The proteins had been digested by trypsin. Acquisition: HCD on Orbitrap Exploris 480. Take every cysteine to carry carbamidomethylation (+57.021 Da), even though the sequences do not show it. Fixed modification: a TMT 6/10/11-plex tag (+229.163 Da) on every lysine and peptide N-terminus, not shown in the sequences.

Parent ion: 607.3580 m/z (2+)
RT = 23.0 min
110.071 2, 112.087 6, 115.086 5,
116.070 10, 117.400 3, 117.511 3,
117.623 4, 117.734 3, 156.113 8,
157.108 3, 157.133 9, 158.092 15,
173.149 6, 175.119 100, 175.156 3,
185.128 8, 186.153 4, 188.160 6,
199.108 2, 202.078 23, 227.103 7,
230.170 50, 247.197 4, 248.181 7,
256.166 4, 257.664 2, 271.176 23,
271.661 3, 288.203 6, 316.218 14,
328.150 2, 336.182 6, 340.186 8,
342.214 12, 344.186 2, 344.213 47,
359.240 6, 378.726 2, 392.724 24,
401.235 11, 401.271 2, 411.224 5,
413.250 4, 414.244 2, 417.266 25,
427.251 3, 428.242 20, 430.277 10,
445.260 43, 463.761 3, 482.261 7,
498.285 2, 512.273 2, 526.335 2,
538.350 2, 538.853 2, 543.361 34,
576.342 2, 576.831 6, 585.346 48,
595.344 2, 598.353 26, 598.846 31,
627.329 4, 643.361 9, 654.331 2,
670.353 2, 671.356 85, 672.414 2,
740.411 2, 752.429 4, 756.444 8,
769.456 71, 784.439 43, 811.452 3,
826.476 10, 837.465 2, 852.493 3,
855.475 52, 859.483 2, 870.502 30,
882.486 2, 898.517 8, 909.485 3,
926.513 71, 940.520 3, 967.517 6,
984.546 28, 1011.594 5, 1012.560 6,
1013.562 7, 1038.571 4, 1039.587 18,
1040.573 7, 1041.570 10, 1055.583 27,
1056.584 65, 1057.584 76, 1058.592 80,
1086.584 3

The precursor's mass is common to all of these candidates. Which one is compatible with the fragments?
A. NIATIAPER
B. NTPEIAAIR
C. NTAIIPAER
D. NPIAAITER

It is B, NTPEIAAIR. Ion types: b and y; matched: 5 for A, 13 for B, 7 for C and 4 for D.

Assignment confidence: 99%
Peak annotations: 175.119 (y1); 288.203 (y2); 359.240 (y3); 430.277 (y4); 543.361 (y5); 769.456 (y7); 870.502 (y8); 344.213 (b1); 445.260 (b2); 671.356 (b4); 784.439 (b5); 855.475 (b6); 926.513 (b7); 157.108 (y1-H2O); 158.092 (y1-NH3); 271.176 (y2-NH3); 342.214 (y3-NH3); 413.250 (y4-NH3); 526.335 (y5-NH3); 752.429 (y7-NH3); 852.493 (y8-H2O); 427.251 (b2-H2O); 654.331 (b4-NH3); 837.465 (b6-H2O); 909.485 (b7-NH3); 316.218 (a1); 417.266 (a2); 643.361 (a4); 756.444 (a5); 898.517 (a7); 598.353 (precursor-H2O 2+); 598.846 (precursor-NH3 2+); 157.133 (internal-IA-CO); 185.128 (internal-IA); 199.108 (internal-TP); 227.103 (internal-PE); 256.166 (internal-IAA); 328.150 (internal-TPE); 340.186 (internal-PEI); 411.224 (internal-PEIA); 482.261 (internal-PEIAA); 595.344 (internal-PEIAAI); 112.087 (R-NH3 immonium); 230.170 (cleaved tag)